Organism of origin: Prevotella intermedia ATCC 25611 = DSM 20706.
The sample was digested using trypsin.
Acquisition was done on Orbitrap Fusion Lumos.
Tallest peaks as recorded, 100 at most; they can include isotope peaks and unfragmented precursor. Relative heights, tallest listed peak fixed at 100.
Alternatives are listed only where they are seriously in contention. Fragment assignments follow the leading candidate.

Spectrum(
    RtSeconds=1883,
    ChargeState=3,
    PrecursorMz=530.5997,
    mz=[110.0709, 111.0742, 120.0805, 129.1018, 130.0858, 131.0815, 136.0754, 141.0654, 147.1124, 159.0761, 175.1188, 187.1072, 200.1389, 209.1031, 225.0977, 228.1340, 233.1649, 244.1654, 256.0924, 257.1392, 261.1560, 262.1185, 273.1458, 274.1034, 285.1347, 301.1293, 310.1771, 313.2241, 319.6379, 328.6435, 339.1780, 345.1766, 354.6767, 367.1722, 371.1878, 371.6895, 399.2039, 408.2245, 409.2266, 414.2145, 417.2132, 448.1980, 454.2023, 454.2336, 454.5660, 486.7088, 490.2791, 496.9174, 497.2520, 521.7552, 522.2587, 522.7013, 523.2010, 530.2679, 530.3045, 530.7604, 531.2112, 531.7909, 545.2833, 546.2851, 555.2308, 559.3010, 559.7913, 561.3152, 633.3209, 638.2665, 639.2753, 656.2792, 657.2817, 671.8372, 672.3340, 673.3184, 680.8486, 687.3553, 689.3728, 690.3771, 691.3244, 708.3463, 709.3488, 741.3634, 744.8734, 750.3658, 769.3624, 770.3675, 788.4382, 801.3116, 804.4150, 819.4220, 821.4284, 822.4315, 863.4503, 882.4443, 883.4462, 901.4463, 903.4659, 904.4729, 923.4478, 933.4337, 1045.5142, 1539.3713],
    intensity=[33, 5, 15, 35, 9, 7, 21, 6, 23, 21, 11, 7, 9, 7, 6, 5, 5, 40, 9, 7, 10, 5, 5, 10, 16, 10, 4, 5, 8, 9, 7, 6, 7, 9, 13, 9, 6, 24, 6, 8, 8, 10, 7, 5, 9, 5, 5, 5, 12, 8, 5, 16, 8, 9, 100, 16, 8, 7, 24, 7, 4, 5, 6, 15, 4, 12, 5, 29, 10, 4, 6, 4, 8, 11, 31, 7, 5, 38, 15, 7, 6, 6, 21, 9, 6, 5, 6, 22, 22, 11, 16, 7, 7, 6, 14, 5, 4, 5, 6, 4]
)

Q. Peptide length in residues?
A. The peptide has 13 residues.

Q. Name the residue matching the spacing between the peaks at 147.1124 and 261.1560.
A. The residue matching the gap of 114.0436 is asparagine (N), residue mass 114.0429.

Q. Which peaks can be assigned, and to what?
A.
- y5, 708.3463
- y1-H2O, 129.1018
- immonium H, 110.0709
- b6, 656.2792
- y4, 545.2833
- y3, 408.2245
- y1, 147.1124
- y6, 821.4284
- b2, 159.0761
- b7, 769.3624
- immonium Y, 136.0754
- HF internal, 285.1347
- y5 M+1, 709.3488
- immonium F, 120.0805
- b6-H2O, 638.2665
- y6 M+1, 822.4315
- y2, 261.1560
- YHF internal, 448.1980
- YH internal, 301.1293
- b6 M+1, 657.2817
- y1-NH3, 130.0858
- b4, 367.1722
- b6^2, 328.6435
- b7 M+1, 770.3675
- y10^2, 680.8486
- b6-H2O^2, 319.6379
- LYH internal, 414.2145
- y5^2, 354.6767
- b8, 882.4443
- y2^2, 131.0815
- b5, 454.2023
- a7, 741.3634
- b8 M+1, 883.4462
- AH internal, 209.1031
- HF-CO internal, 257.1392
- y4 M+1, 546.2851
- a4, 339.1780
- y3 M+1, 409.2266
- HS internal, 225.0977
- b9, 1045.5142
- y10-NH3^2, 672.3340
- y12^2, 744.8734
- b2-H2O, 141.0654
- y4^2, 273.1458
- b6-H2O M+1, 639.2753
- y10^3, 454.2336
- y5-NH3, 691.3244
- FN internal, 262.1185
- y12^3, 496.9174
- immonium H M+1, 111.0742
- y10-H2O^2, 671.8372

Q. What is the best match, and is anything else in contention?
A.
1) TGAHSW[Oxidation]ILYHFNK - 0.90